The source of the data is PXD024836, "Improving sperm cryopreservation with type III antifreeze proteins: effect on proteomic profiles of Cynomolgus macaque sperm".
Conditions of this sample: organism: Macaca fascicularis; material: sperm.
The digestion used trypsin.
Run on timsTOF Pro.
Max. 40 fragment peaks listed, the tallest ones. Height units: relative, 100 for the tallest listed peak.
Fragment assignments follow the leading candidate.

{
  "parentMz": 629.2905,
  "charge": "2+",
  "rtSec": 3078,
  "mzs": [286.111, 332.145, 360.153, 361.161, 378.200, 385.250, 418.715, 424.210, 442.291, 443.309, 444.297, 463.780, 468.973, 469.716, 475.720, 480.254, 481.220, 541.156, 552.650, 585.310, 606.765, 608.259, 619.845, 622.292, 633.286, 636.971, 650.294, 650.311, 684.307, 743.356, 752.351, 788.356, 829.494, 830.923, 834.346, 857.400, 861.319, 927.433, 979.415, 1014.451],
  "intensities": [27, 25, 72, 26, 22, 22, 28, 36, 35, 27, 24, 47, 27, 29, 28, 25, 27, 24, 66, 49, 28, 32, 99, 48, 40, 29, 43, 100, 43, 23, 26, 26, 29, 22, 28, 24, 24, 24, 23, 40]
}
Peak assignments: nothing assigned
Peptide candidates: no reliable match